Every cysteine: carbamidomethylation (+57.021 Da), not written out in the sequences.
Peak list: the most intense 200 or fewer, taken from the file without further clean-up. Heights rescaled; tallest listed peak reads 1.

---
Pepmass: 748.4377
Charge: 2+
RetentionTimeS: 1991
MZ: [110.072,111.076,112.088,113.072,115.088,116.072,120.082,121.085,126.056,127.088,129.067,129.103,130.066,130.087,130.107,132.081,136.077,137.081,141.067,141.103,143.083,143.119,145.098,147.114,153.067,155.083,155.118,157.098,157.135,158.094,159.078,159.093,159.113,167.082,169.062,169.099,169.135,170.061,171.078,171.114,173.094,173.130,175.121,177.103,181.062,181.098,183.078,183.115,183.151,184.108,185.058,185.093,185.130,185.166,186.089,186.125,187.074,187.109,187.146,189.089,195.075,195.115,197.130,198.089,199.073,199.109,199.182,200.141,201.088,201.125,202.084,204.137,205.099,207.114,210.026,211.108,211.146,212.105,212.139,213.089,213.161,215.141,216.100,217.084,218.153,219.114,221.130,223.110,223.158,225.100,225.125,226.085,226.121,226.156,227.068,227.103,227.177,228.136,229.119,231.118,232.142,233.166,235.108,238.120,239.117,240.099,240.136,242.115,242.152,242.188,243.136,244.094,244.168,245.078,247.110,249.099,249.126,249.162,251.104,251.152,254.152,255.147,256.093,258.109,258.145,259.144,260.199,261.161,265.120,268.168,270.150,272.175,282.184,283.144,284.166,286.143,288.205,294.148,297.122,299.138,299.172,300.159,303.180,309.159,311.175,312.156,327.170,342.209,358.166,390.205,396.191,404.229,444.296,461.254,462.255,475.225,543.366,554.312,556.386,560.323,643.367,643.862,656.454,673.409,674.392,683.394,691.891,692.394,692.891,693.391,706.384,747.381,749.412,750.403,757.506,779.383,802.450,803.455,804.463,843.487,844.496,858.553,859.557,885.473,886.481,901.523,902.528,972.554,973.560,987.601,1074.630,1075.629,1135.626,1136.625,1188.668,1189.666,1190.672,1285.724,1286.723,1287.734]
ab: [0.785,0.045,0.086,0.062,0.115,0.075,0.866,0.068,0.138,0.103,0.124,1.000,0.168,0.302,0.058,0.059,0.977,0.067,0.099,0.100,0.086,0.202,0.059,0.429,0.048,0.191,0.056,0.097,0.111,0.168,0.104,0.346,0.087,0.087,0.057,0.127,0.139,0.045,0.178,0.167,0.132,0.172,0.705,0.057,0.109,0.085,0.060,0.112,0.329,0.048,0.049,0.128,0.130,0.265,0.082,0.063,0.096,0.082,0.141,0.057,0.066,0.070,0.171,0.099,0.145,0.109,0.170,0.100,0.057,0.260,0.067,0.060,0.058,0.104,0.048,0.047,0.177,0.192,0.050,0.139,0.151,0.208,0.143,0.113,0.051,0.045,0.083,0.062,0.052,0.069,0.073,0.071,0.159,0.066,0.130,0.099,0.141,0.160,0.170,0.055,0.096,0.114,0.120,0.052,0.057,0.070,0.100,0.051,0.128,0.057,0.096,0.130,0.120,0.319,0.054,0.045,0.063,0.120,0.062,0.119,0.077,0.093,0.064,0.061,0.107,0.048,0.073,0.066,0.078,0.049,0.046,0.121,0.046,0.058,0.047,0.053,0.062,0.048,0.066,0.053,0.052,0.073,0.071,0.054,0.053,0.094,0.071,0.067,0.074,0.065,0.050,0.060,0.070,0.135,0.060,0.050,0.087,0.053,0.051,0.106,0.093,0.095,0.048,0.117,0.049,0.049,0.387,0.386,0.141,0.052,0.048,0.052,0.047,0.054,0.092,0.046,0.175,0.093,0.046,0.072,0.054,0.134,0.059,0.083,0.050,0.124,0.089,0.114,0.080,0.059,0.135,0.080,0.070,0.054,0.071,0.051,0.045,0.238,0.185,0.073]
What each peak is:
imm(R-NH3)	112.088
y1-NH3	158.094
y1	175.121
a2	183.151
b2	211.146
y2	232.142
b4-H2O	404.229
y4	444.296
y5	543.366
y12++	643.367
y6	656.454
y13++	691.891
y13++ isotope	692.394
y13++ 2nd isotope	692.891
y13++ 3rd isotope	693.391
y7	757.506
y8	858.553
y8 isotope	859.557
y9	987.601
y10	1074.630
y10 isotope	1075.629
y11	1188.668
y11 isotope	1189.666
y11 2nd isotope	1190.672
y12	1285.724
y12 isotope	1286.723
y12 2nd isotope	1287.734
Putative IDs:
1) IPPNSETTLVLVGR (90%)
PTMs: none; Precursor mass error: +13.5 ppm; Intensity explained: 17%; Bonds covered: 12 of 13; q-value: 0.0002; Organism: Rattus norvegicus; Neutral mass: 1494.861 Da

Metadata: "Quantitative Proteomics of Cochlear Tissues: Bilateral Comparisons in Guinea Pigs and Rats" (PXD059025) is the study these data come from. Species in the dataset: Rattus norvegicus and Cavia porcellus. Whole cochlea protein extraction, SDS-PAGE separation (about 90 µg protein), in-gel trypsin digestion of gel slices; nanoLC (UltiMate 3000) on Q Exactive Orbitrap, data-dependent top-10 MS/MS, label-free. The sample: run type: fraction series; material: cochlea (whole tissue); health: healthy; extract: SDS-PAGE in-gel trypsin digest; fraction: gel slice 2. The protease used was trypsin. Note that the data were acquired on Q Exactive with HCD fragmentation.